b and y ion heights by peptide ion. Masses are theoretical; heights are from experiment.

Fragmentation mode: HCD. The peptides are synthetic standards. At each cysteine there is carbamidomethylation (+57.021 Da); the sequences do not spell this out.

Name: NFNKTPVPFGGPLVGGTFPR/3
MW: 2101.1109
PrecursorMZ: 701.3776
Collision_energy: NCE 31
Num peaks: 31
175.12 7 y1
262.12 13 b2
272.17 6 y2
351.68 4 b6²⁺
376.16 2 b3
401.22 2 b7²⁺
419.24 5 y3
449.74 1 b8²⁺
472.27 12 y9²⁺
500.78 1 y10²⁺
504.26 6 b4
520.29 4 y4
577.31 15 y5
580.30 5 b11²⁺
602.83 1 y12²⁺
605.30 15 b5
634.33 100 y6
651.35 31 y13²⁺
702.36 5 b6
733.40 42 y7
801.43 28 b7
846.48 12 y8
898.48 3 b8
943.54 26 y9
1000.56 10 y10
1045.55 4 b9
1057.58 36 y11
1102.57 2 b10
1159.59 14 b11
1204.65 10 y12
1301.70 12 y13

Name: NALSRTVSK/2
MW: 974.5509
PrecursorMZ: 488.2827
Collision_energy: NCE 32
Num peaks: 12
147.11 42 y1
186.09 62 b2
234.14 44 y2
299.17 20 b3
395.74 21 y7²⁺
431.26 34 y8²⁺
643.35 11 b6
677.39 87 y6
742.42 29 b7
790.48 100 y7
829.45 30 b8
861.52 17 y8

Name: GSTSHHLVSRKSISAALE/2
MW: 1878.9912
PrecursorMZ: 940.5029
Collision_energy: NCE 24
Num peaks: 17
470.20 4 b5
490.25 4 y5
607.26 4 b6
695.88 17 b13²⁺
720.34 7 b7
739.40 6 b14²⁺
774.44 5 y14²⁺
774.92 28 b15²⁺
810.43 49 b16²⁺
819.41 6 b8
866.98 100 b17²⁺
1061.59 8 y10
1160.66 9 y11
1190.64 5 b11
1273.75 6 y12
1390.76 3 b13
1410.81 6 y13

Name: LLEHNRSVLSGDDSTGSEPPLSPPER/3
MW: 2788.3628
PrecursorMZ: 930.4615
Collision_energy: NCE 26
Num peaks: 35
175.12 11 y1
227.18 3 b2
398.22 9 y7²⁺
446.75 79 y8²⁺
475.26 7 b8²⁺
493.28 3 b4
498.27 46 y4
531.81 4 b9²⁺
585.30 17 y5
603.83 3 b11²⁺
661.35 9 b12²⁺
698.38 7 y6
718.86 17 b13²⁺
762.38 9 b14²⁺
795.44 21 y7
812.90 8 b15²⁺
841.41 15 b16²⁺
864.39 5 y17²⁺
884.93 12 b17²⁺
892.49 100 y8
949.45 29 b18²⁺
949.52 4 b8
997.97 11 b19²⁺
1021.53 8 y9
1046.50 4 b20²⁺
1062.61 11 b9
1103.04 3 b21²⁺
1108.56 9 y10
1146.56 4 b22²⁺
1165.58 20 y11
1217.58 3 y23²⁺
1266.63 5 y12
1353.66 4 y13
1436.71 7 b13
1897.89 12 b18

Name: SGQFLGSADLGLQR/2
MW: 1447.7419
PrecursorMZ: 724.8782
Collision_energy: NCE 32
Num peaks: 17
145.06 7 b2
175.12 5 y1
273.12 31 b3
303.18 4 y2
416.26 2 y3
420.19 15 b4
473.28 9 y4
533.27 4 b5
586.37 25 y5
590.29 1 b6
701.39 9 y6
772.43 11 y7
859.46 16 y8
863.39 1 b9
916.48 100 y9
1029.57 39 y10
1176.64 20 y11

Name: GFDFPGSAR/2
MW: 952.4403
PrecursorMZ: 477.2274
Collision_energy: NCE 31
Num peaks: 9
175.12 15 y1
205.10 26 b2
244.13 17 y5²⁺
317.67 3 y6²⁺
320.12 43 b3
390.21 10 y4
487.26 100 y5
634.33 31 y6
749.36 33 y7

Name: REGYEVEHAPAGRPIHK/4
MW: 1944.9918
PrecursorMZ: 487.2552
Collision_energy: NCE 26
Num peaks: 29
147.11 27 y1
284.17 4 y2
318.14 7 b5²⁺
343.17 4 b3
361.88 38 y10³⁺
367.68 2 b6²⁺
404.89 8 y11³⁺
437.91 22 y12³⁺
438.26 62 y8²⁺
473.78 48 y9²⁺
484.90 15 b13³⁺
494.31 6 y4
500.73 100 b8²⁺
506.24 24 b4
536.25 74 b9²⁺
542.31 58 y10²⁺
554.95 18 b15³⁺
584.77 2 b10²⁺
600.64 93 b16³⁺
606.83 31 y11²⁺
635.28 84 b5
656.37 10 y12²⁺
734.35 44 b6
778.47 3 y7
831.92 12 b15²⁺
863.39 55 b7
875.52 23 y8
946.56 4 y9
1071.49 2 b9

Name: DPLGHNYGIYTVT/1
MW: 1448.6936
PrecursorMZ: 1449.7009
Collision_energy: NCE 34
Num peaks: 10
213.09 3 b2
326.17 5 b3
383.19 9 b4
520.25 100 b5
634.29 83 b6
797.36 50 b7
854.38 48 b8
967.46 40 b9
1067.52 4 y9
1130.53 7 b10

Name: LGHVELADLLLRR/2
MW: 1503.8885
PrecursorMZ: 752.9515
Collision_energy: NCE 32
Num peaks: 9
175.12 100 y1
308.17 71 b3
536.28 25 b5
649.37 18 b6
667.90 21 y11²⁺
670.47 57 y5
835.43 45 b8
969.62 18 y8
1098.66 20 y9

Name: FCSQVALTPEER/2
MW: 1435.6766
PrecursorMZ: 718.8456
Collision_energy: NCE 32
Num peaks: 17
175.12 14 y1
304.16 19 y2
308.11 47 b2
395.14 8 b3
433.20 1 y3
523.20 10 b4
530.26 49 y4
622.27 5 b5
631.30 40 y5
693.30 2 b6
744.39 38 y6
806.39 1 b7
815.43 100 y7
914.49 39 y8
1042.55 12 y9
1129.58 50 y10
1289.62 1 y11

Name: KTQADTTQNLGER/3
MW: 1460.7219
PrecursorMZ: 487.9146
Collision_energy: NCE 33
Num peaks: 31
175.12 23 y1
181.10 1 y3²⁺
215.13 1 b4²⁺
230.15 3 b2
237.64 3 y4²⁺
272.64 2 b5²⁺
294.66 1 y5²⁺
304.16 7 y2
323.16 3 b6²⁺
358.21 7 b3
358.69 1 y6²⁺
361.18 100 y3
373.69 1 b7²⁺
409.21 1 y7²⁺
429.25 8 b4
437.72 1 b8²⁺
474.27 41 y4
494.74 3 b9²⁺
544.27 23 b5
551.28 2 b10²⁺
588.31 82 y5
645.32 20 b6
667.32 1 y12²⁺
716.37 26 y6
746.37 12 b7
817.42 3 y7
874.43 8 b8
918.46 1 y8
988.47 9 b9
1033.49 1 y9
1104.53 1 y10

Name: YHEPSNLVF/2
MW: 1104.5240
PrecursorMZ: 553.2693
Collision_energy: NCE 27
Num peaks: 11
166.09 23 y1
265.15 12 y2
301.13 2 b2
364.65 4 b6²⁺
421.20 17 b7²⁺
430.17 8 b3
470.73 3 b8²⁺
614.26 1 b5
728.30 39 b6
841.38 100 b7
940.45 21 b8

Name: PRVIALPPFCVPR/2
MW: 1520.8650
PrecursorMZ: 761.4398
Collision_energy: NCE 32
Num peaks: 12
175.12 74 y1
254.16 34 b2
272.17 13 y2
576.32 8 b10²⁺
625.86 7 b11²⁺
650.43 46 b6
872.44 100 y7
985.53 11 y8
1056.57 13 y9
1169.65 10 y10
1250.71 12 b11
1268.72 42 y11